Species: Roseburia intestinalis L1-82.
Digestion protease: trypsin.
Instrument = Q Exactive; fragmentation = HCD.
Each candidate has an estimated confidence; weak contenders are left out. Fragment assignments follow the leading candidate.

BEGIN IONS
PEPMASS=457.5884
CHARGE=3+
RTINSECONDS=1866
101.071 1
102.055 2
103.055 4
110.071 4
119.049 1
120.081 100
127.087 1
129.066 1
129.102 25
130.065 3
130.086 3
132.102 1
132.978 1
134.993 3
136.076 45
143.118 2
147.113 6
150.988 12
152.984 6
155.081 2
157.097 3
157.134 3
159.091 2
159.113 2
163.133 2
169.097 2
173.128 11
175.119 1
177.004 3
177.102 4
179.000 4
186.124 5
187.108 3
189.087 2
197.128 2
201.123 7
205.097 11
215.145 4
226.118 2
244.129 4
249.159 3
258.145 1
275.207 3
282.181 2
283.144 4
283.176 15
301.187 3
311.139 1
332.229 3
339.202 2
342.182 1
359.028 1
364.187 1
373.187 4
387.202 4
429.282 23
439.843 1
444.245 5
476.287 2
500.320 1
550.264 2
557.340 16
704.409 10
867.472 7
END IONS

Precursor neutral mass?
Result 1369.743 Da; calc: (m/z − 1.00728) × 3.

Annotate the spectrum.
101.071,internal GA-28
120.081,Imm-F
127.087,internal PG-28
129.066,internal GA
129.102,y1-18
130.086,y1-17
136.076,Imm-Y
147.113,y1
155.081,internal PG
157.097,internal GV
159.113,internal VS-28
169.097,internal AP
173.128,internal SI-28
177.102,a2
186.124,internal GK
187.108,internal VS
201.123,internal SI
205.097,b2
215.145,y4^2+
226.118,internal GAP
244.129,internal GVS
275.207,y2
283.144,internal YF-28
283.176,internal PGK
311.139,internal YF
332.229,y3
364.187,internal SIY
373.187,b4-18
429.282,y4
500.320,y5
557.340,y6
704.409,y7
867.472,y8

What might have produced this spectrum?
FGVSIYFGAPGKK (prob. 0.99)